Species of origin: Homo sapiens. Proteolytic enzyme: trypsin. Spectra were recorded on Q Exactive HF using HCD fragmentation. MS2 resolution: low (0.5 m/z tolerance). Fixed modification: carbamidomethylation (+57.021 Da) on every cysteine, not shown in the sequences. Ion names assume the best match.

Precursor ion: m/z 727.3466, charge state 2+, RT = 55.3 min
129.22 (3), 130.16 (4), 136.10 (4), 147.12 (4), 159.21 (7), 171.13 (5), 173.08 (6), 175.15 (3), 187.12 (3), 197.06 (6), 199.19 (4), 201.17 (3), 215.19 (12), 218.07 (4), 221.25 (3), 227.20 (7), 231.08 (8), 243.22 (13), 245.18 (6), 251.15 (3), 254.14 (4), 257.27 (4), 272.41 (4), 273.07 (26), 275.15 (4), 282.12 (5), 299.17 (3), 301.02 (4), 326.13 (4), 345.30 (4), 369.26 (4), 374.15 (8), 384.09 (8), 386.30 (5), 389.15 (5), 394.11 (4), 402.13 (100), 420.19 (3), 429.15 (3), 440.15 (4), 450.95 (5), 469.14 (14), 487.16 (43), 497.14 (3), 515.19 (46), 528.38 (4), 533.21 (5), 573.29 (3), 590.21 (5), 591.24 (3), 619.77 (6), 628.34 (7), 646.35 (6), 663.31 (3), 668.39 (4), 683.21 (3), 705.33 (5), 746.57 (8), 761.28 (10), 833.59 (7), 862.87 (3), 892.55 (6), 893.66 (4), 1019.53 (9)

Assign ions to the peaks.
y1 +K at 147.12, y2 +Q at 275.15, y4 +EE at 533.21, y5 +I at 646.35, y6 +D at 761.28, y7 +M at 892.55, b2 +IE at 243.22, y1-H2O at 129.22, y1-NH3 at 130.16, y2-H2O at 257.27, y3-H2O at 386.30, y4-H2O at 515.19, y5-H2O at 628.34, b3-H2O at 326.13, a2 at 215.19, y7 isotope at 893.66

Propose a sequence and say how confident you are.
IETAFMDIEEQK [99%]